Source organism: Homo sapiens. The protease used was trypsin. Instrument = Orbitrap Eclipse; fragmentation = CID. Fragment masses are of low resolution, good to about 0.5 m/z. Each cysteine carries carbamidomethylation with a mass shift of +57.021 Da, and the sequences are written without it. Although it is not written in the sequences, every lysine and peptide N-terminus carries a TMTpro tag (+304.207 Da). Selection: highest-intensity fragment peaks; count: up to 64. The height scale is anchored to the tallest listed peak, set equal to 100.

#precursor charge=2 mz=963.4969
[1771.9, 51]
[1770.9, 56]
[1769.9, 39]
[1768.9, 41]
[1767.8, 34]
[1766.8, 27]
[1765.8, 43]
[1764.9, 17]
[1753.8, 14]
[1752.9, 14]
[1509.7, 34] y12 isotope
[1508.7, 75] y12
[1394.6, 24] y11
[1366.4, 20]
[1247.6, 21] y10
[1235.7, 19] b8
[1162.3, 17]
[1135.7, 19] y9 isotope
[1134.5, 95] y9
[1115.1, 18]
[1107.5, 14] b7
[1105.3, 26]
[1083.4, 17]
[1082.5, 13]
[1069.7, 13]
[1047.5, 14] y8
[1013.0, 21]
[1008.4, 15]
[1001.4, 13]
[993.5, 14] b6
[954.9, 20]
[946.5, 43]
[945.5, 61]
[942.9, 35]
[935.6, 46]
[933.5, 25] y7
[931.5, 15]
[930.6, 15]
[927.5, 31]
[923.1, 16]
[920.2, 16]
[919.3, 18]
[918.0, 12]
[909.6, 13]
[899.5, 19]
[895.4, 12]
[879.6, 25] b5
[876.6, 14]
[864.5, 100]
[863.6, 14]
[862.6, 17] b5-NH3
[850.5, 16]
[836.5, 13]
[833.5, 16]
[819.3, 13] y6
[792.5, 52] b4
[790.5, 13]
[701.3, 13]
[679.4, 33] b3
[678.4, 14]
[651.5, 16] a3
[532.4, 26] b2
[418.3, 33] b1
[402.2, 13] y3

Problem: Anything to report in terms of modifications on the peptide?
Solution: None.

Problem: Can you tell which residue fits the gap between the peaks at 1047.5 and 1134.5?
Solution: The peaks are 87.0 apart, matching serine (S) with residue mass 87.0.

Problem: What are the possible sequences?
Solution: {"INFLSNNQCENIR": "99%"}